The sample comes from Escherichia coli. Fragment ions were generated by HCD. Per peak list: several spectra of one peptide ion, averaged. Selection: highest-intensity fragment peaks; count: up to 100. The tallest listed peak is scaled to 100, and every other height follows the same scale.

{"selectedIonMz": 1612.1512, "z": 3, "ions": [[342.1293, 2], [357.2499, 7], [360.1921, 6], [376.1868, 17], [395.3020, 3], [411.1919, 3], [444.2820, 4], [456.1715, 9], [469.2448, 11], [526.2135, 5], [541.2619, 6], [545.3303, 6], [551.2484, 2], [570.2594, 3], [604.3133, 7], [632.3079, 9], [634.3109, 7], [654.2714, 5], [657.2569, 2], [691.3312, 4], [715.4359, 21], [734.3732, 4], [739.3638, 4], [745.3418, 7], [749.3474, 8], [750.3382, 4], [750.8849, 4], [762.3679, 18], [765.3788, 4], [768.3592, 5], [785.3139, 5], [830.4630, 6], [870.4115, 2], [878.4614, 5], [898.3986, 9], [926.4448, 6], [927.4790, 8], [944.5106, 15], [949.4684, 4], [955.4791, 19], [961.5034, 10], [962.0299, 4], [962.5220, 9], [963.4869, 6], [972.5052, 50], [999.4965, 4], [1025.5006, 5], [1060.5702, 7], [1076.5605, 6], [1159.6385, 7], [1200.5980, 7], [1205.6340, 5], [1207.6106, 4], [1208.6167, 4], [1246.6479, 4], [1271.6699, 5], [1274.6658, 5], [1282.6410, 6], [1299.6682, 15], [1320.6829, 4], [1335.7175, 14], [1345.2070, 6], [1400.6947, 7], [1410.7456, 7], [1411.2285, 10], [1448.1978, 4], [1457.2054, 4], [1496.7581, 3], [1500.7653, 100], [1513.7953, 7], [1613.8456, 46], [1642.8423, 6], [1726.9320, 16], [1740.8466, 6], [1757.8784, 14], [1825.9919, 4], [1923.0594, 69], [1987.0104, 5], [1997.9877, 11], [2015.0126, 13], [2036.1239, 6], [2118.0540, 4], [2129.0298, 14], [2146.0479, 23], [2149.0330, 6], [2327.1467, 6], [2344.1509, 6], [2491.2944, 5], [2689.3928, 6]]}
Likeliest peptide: QRYWGAPIPMVTLEDGTVMPTPDDQLPVILPEDVVMDGITSPIK 99%
Molecular formula: C217H345N51O67S3; Calculated mass: 4833.4319 Da; Cleavages seen: 27 of 43; Protein: Leucine--tRNA ligase (leuS, P07813); Protein positions: 425-468; Protein's organism: Escherichia coli; Stretches of unproven order: Q1-W4, P7-I8, P9-M10, T12-L13, G16-V18, P20-T21, P22-Q25, P31-E32, G38-I39, P42-K44
Assignments: int. PED (342.13); y3 (357.25); int. PTPD (411.19); y4 (444.28); int. PDDQ (456.17); int. PTPDD (526.21); y5 (545.33); b4 (634.31); int. PTPDDQ (654.27); b5 (691.33); y7 (715.44); a6 (734.37); b6-NH3 (745.34); y14²⁺ (750.88); b6 (762.37); y8 (830.46); a8 (944.51); b17-H2O²⁺ (949.47); b8-NH3 (955.48); y9 (961.50); y18²⁺ (962.03); y18²⁺ M+1 (962.52); b8 (972.51); b18-NH3²⁺ (999.50); y10 (1060.57); y11 (1159.64); b10 (1200.60); a11 (1271.67); y12 (1274.67); b11-NH3 (1282.64); b11 (1299.67); y25²⁺ (1345.21); b26-NH3²⁺ (1448.20); y14 (1500.77); b13 (1513.80); y15 (1613.85); b14 (1642.84); y16 (1726.93); b15-NH3 (1740.85); b15 (1757.88); y17 (1825.99); y18 (1923.06); a18 (1987.01); b18-NH3 (1997.99); b18 (2015.01); y19 (2036.12); a19 (2118.05); b19-NH3 (2129.03); b19 (2146.05); b21 (2344.15); y23 (2491.29); y25 (2689.39)